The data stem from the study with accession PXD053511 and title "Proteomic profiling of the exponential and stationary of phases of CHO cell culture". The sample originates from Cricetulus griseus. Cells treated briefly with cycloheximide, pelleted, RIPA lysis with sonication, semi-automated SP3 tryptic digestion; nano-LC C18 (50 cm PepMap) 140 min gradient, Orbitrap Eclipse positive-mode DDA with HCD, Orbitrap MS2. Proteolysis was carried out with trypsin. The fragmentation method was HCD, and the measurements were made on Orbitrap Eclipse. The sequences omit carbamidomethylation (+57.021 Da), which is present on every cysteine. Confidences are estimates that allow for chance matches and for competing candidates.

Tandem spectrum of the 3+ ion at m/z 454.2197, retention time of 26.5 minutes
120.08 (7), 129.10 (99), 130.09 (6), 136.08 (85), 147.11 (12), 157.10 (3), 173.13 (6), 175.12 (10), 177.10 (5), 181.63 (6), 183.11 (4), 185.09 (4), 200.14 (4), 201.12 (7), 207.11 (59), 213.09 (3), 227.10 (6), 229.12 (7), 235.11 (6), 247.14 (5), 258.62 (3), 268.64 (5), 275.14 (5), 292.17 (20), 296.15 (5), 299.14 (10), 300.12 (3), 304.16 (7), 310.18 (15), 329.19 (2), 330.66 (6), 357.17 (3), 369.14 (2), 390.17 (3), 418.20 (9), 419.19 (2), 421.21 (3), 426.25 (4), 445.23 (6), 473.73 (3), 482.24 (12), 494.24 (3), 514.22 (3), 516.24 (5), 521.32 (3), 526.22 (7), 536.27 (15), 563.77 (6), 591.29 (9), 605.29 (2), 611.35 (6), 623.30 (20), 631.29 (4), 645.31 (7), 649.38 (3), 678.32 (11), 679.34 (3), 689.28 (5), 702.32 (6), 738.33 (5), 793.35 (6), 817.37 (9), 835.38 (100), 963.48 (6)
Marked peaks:
147.11: y1 +K
310.18: y2 +Y
536.27: y4 +PE
268.64: y4 2+
623.30: y5 +S
835.38: y7 +PD
418.20: y7 2+
963.48: y8 +K
482.24: y8 2+
563.77: y9 2+ +Y
645.31: y10 2+ +Y
235.11: b2 +AY
129.10: y1-H2O
130.09: y1-NH3
292.17: y2-H2O
421.21: y3-H2O
605.29: y5-H2O
817.37: y7-H2O
473.73: y8-NH3 2+
207.11: a2
157.10: int SP-CO
185.09: int SP
213.09: int PD
227.10: int PE
300.12: int PDS
390.17: int PEY
526.22: int PDSPE
689.28: int PDSPEY
136.08: imm. Y
Putative IDs:
#1 AYYKPDSPEYK (confidence 99%)
PTMs: none | Calculated monoisotopic mass: 1359.6347 Da | Precursor mass error: +1.9 ppm | Cleavages seen: 8 of 10 | Source protein: Protein polybromo-1 (Pbrm1, A0A9J7HAJ0) | Stretches of unproven order: P5-D6, P8-E9